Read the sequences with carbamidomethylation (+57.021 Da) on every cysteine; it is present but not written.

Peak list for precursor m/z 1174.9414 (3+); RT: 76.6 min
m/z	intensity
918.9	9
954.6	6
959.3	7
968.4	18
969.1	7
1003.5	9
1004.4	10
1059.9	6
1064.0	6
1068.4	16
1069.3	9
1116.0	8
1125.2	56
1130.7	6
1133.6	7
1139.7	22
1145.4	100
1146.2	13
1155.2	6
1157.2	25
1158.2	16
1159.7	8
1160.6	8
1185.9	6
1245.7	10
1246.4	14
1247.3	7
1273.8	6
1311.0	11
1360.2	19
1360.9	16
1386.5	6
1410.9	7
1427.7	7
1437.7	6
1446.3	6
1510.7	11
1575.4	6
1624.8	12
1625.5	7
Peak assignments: 1145.4 = b(33)^3, 1360.2 = b(26)^2, 968.4 = b(19)^2, 1068.4 = b(21)^2, 1246.4 = b(24)^2, 1624.8 = b(31)^2, 1311.0 = b(25)^2, 1510.7 = b(29)^2, 1003.5 = b(20)^2, 918.9 = b(18)^2, 1410.9 = b(27)^2, 1446.3 = b(28)^2, 1575.4 = b(30)^2
Sequence: LN(deam)GGAMRVPTPNVSLVDLVAELDKEVTAEEVNAA
Posterior probability: 55%
Lower-ranked matches: LNGGAMRVPTPN(deam)VSLVDLVAELDKEVTAEEVNAA (prob. 10%)
The fragments leave the site open.
Observed mass: 3521.802 Da

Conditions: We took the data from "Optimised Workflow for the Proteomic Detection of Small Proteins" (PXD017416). The analysed material came from Bacillus subtilis subsp. subtilis str. 168. Recorded for this sample: strain: 168 trp+; material: cells (intracellular proteins); extract: Lys-C digest; method: LTQ Orbitrap Elite, CID. Fragmented by CID. Fragments were measured at unit resolution, so match them within 0.5 m/z.